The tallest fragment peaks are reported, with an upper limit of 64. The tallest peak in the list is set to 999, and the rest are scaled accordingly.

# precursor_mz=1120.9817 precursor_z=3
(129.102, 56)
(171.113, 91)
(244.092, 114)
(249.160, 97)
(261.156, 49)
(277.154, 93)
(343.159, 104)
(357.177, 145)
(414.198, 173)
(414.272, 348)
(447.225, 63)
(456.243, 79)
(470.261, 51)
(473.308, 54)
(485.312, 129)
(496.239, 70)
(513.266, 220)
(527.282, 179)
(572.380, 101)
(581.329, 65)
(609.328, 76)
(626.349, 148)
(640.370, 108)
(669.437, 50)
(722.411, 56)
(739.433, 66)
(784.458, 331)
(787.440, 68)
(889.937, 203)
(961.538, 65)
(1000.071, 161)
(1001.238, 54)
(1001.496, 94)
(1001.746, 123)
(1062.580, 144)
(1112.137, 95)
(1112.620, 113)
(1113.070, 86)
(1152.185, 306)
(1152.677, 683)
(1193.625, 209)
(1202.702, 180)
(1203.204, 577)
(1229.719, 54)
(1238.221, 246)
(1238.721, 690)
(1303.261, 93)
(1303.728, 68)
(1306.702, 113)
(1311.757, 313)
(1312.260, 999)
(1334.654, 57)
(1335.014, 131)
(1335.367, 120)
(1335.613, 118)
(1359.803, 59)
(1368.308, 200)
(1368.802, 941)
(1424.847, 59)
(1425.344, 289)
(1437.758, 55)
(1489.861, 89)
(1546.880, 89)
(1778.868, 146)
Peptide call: VAVNEILFATPAVAAIIREGATQKIPDVIVGGK, strong, 90%
Monoisotopic mass: 3359.9181 Da
Precursor error: +1.5 ppm
Intensity explained: 42%
Bonds covered: 11 of 32
Source protein: Twitching motility protein (Amuc_0166, B2ULW6)
Location: 279-311
Protein's organism: Akkermansia muciniphila
Residues whose order the peaks leave open: V1-A2, V3-E5, P11-I25, P26-D27, I29-V30, G31-K33
Assigned peaks:
y1-H2O: 129.102
b2: 171.113
y3: 261.156
int VNE: 343.159
int NEI: 357.177
int AVNE: 414.198
int VNEI: 456.243
int NEIL: 470.261
y5: 473.308
b5-NH3: 496.239
b5: 513.266
y6: 572.380
int PDVIVG: 581.329
b6-NH3: 609.328
b6: 626.349
b7-NH3: 722.411
b7: 739.433
y8: 784.458
y23++: 1152.185
y23++ isotope: 1152.677
y24++: 1202.702
y25-NH3++: 1229.719
y25++: 1238.221
y25++ isotope: 1238.721
y26++: 1311.757
y27-NH3++: 1359.803
y27++: 1368.308
y28++: 1424.847

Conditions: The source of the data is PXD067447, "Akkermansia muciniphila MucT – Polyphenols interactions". Sampled organism(s): Akkermansia muciniphila ATCC BAA-835. Sample details: strain: MucT (ATCC BAA-835); material: cells; medium: basal medium; treatment: vehicle control; time: 21 h. Digested with trypsin. The fragmentation method was HCD, and the measurements were made on Orbitrap Exploris 480.